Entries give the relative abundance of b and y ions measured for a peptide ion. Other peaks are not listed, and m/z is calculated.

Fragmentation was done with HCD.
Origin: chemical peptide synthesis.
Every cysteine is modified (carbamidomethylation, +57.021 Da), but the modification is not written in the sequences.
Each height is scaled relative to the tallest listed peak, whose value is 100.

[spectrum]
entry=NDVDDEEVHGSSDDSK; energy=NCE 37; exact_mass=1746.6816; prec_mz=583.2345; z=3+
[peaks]
[147.113]=34 "y1"
[230.077]=93 "b2"
[234.145]=100 "y2"
[349.172]=17 "y3"
[416.675]=39 "y8^2"
[466.209]=16 "y9^2"
[595.252]=17 "y11^2"
[638.263]=27 "y6"
[652.766]=16 "y12^2"
[695.284]=95 "y7"
[710.279]=30 "y13^2"
[832.343]=73 "y8"
[931.412]=25 "y9"
[1060.454]=13 "y10"

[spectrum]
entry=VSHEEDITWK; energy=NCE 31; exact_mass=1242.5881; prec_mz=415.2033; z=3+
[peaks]
[147.113]=64 "y1"
[187.108]=5 "b2"
[217.624]=6 "y3^2"
[291.630]=4 "b5^2"
[324.167]=22 "b3"
[333.192]=74 "y2"
[349.143]=12 "b6^2"
[434.240]=100 "y3"
[453.209]=19 "b4"
[529.251]=34 "y8^2"
[547.324]=22 "y4"
[572.767]=53 "y9^2"
[582.252]=15 "b5"
[662.351]=16 "y5"
[697.279]=78 "b6"
[791.393]=15 "y6"
[810.363]=4 "b7"
[920.436]=43 "y7"

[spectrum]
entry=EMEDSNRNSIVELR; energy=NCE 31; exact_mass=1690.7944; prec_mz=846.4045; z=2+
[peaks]
[175.119]=31 "y1"
[261.090]=4 "b2"
[288.203]=81 "y2"
[417.246]=10 "y3"
[516.314]=9 "y4"
[550.812]=3 "y9^2"
[594.328]=100 "y10^2"
[629.398]=3 "y5"
[651.842]=29 "y11^2"
[716.430]=3 "y6"
[781.883]=33 "y13^2"
[830.473]=17 "y7"
[1275.563]=8 "b11"
[1404.606]=32 "b12"
[1517.690]=4 "b13"

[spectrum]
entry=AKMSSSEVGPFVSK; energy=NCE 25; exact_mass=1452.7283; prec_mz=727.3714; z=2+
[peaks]
[147.113]=11 "y1"
[200.139]=77 "b2"
[234.145]=45 "y2"
[331.180]=34 "b3"
[333.213]=11 "y3"
[418.212]=12 "b4"
[505.244]=9 "b5"
[561.268]=2 "b11^2"
[577.334]=16 "y5"
[592.276]=5 "b6"
[610.803]=2 "b12^2"
[627.805]=5 "y12^2"
[634.356]=62 "y6"
[654.319]=2 "b13^2"
[691.853]=25 "y13^2"
[721.319]=12 "b7"
[733.424]=28 "y7"
[820.387]=29 "b8"
[862.467]=12 "y8"
[877.408]=9 "b9"
[949.499]=25 "y9"
[974.461]=1 "b10"
[1036.531]=31 "y10"
[1121.530]=12 "b11"
[1123.563]=79 "y11"
[1220.598]=30 "b12"
[1254.604]=100 "y12"
[1307.630]=8 "b13"

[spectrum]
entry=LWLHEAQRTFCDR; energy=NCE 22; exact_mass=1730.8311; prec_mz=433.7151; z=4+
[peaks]
[175.119]=7 "y1"
[275.660]=2 "b4^2"
[300.171]=8 "b2"
[340.182]=3 "b5^2"
[428.228]=9 "b10^3"
[440.535]=23 "y10^3"
[478.230]=80 "y11^3"
[491.730]=2 "y7^2"
[527.248]=6 "y8^2"
[540.256]=100 "y12^3"
[550.314]=5 "b4"
[568.304]=1 "b9^2"
[591.770]=18 "y9^2"
[660.299]=17 "y10^2"
[716.841]=4 "y11^2"

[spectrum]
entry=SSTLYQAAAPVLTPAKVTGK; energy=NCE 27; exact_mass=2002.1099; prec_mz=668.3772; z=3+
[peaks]
[147.113]=2 "y1"
[175.071]=8 "b2"
[204.134]=5 "y2"
[276.119]=23 "b3"
[305.182]=6 "y3"
[350.721]=8 "y7^2"
[389.203]=24 "b4"
[401.245]=5 "y8^2"
[404.250]=3 "y4"
[457.787]=1 "y9^2"
[532.345]=1 "y5"
[552.266]=11 "b5"
[555.848]=55 "y11^2"
[591.366]=22 "y12^2"
[603.382]=1 "y6"
[626.885]=36 "y13^2"
[662.403]=68 "y14^2"
[680.325]=4 "b6"
[700.435]=31 "y7"
[726.433]=62 "y15^2"
[751.362]=4 "b7"
[801.483]=18 "y8"
[807.964]=100 "y16^2"
[822.399]=3 "b8"
[864.506]=20 "y17^2"
[893.436]=2 "b9"
[914.567]=13 "y9"
[915.030]=7 "y18^2"
[1013.635]=3 "y10"
[1089.557]=1 "b11"
[1110.688]=56 "y11"
[1181.725]=10 "y12"
[1252.762]=5 "y13"
[1323.799]=4 "y14"

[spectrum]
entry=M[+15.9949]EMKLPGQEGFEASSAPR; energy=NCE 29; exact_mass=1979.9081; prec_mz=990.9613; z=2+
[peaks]
[175.119]=9 "y1"
[277.085]=7 "b2"
[408.126]=11 "b3"
[536.221]=7 "b4"
[649.305]=20 "b5"
[666.813]=6 "y13^2"
[787.402]=4 "y15^2"
[1050.485]=4 "y10"
[1235.565]=4 "y12"
[1332.618]=100 "y13"
[1445.702]=16 "y14"

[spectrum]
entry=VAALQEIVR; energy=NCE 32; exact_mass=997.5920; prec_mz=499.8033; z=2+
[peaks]
[171.113]=64 "b2"
[175.119]=13 "y1"
[242.150]=46 "b3"
[274.187]=7 "y2"
[322.690]=5 "y5^2"
[355.234]=3 "b4"
[379.232]=8 "y6^2"
[387.271]=12 "y3"
[414.751]=1 "y7^2"
[450.269]=1 "y8^2"
[483.293]=1 "b5"
[516.314]=35 "y4"
[612.335]=1 "b6"
[644.373]=79 "y5"
[725.419]=1 "b7"
[757.457]=44 "y6"
[828.494]=100 "y7"
[899.531]=43 "y8"

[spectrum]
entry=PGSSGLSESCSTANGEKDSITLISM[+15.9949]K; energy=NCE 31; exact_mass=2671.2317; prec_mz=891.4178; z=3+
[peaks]
[147.113]=45 "y1"
[155.081]=77 "b2"
[242.114]=50 "b3"
[294.148]=39 "y2"
[381.180]=100 "y3"
[494.264]=22 "y4"
[499.251]=29 "b6"
[586.283]=21 "b7"
[607.348]=20 "y5"
[708.396]=41 "y6"
[715.326]=35 "b8"
[962.388]=20 "b10"
[979.464]=42 "y18^2"
[1023.539]=24 "y9"
[1033.453]=19 "b21^2"
[1043.985]=21 "y19^2"
[1087.501]=30 "y20^2"
[1150.468]=24 "b12"
[1151.634]=17 "y10"
[1172.554]=27 "y22^2"
[1216.070]=17 "y23^2"
[1259.586]=21 "y24^2"
[1288.097]=19 "y25^2"
[1337.698]=21 "y12"

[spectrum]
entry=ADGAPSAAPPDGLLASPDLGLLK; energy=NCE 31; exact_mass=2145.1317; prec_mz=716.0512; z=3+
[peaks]
[147.113]=28 "y1"
[187.071]=11 "b2"
[244.093]=69 "b3"
[260.197]=14 "y2"
[315.130]=21 "b4"
[543.386]=20 "y5"
[641.289]=14 "b8"
[658.413]=11 "y6"
[753.432]=100 "y15^2"
[755.466]=18 "y7"
[842.498]=19 "y8"
[913.535]=26 "y9"
[916.512]=13 "y19^2"
[1007.443]=22 "b12"
[1120.527]=10 "b13"
[1505.857]=10 "y15"